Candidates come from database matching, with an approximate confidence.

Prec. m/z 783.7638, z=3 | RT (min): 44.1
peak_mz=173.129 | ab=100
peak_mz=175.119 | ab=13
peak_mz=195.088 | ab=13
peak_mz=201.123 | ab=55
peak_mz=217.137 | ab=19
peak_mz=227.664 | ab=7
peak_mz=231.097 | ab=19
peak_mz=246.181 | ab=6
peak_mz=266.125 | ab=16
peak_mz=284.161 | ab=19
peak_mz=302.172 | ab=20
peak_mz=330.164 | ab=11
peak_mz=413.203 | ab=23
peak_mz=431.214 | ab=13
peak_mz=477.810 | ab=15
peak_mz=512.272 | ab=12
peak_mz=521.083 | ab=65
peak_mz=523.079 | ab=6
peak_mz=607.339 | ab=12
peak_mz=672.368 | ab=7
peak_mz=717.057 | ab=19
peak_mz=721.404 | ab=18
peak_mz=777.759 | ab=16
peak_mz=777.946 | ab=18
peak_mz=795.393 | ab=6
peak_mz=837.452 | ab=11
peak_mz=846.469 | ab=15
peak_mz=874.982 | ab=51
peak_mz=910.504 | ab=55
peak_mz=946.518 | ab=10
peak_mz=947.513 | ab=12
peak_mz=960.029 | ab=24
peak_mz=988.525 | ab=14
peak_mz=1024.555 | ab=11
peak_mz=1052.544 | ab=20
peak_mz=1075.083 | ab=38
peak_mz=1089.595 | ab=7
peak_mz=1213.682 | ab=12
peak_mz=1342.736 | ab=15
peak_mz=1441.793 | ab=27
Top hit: SLTEVAGHIVESGDLTRPIQVK
Confidence: very high, 99%
Molecular formula: C102H173N29O34
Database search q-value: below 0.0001
Protein's organism: Myxococcus xanthus
Neutral mass: 2348.270 Da
Fragment assignments: y2 (246.181); y8++ (477.810); y11 (1213.682); y11++ (607.339); y12 (1342.736); y13 (1441.793); y13++ (721.404); y14++ (777.946); y15++ (846.469); y16++ (874.982); y17++ (910.504); y18++ (960.029); y19++ (1024.555); y20++ (1075.083); y20+++ (717.057); b2 (201.123); b3 (302.172); b4 (431.214); b8 (795.393); b19++ (988.525); b20++ (1052.544); b3-H2O (284.161); b4-H2O (413.203); b5-H2O (512.272); a2 (173.129); precursor-H2O+++ (777.759); internal-GH (195.088); internal-TE (231.097); internal-AGH (266.125); internal-TEV (330.164)

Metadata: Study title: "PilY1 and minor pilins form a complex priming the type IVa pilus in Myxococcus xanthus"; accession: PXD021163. In terms of species, the sample is from Myxococcus xanthus DK 1622. Cleavage enzyme: trypsin. Mass spectrometer: Q Exactive.